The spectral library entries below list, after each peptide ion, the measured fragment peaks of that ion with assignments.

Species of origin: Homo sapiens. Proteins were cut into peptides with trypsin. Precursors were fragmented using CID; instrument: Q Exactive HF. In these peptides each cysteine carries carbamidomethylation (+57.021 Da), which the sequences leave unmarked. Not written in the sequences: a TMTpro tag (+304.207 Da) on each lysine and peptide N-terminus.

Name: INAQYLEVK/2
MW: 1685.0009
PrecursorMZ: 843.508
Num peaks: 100
305.235 129
321.234 44
388.290 40
390.299 210 a1
418.331 568
419.326 47
450.307 46
451.309 999 y1
452.259 93
532.390 315
533.452 46
549.363 47
550.392 702 y2
551.427 77
575.365 94 a3
603.390 327 b3
604.421 53
620.424 72
661.439 143 y3-H2O
679.438 599 y3
680.407 97
681.319 40
691.509 80
703.488 64
729.062 68
730.084 51
731.445 731 b4
732.412 138
748.723 51
767.303 45
779.510 49
790.701 115
791.432 43
792.503 633 y4
793.519 165 y4 iso1
798.495 46
799.385 73
802.594 47
807.299 53
808.354 108
809.327 44
810.471 47
811.549 76
812.709 63
815.472 74
817.424 57
820.569 48
821.419 45
822.232 54
823.159 45
824.550 59
825.507 483
826.443 124
827.541 47
828.915 61
831.629 40
834.836 714
835.610 130
866.505 114 a5
894.495 681 b5
955.557 653 y5
956.521 134
979.576 66
1007.589 647 b6
1008.611 126
1065.738 73
1066.588 140 y6-NH3
1083.651 281 y6
1084.548 68
1108.622 53 a7
1119.587 52 b7-NH3
1135.654 43
1136.647 930 b7
1137.667 289 y7-NH3
1154.670 277 y7
1155.634 71
1207.708 65 a8
1235.666 876 b8
1237.545 42
1251.671 45 y8-NH3
1252.732 40
1253.662 43
1268.703 776 y8
1381.733 118
1453.785 46
1454.815 56
1456.825 244
1457.780 77
1508.845 43
1510.825 70
1511.856 78
1512.812 53
1513.829 67
1524.883 129
1525.852 504
1526.805 275
1527.830 344
1528.846 820
1530.859 737
1532.929 57
Confidence: near certain, 99%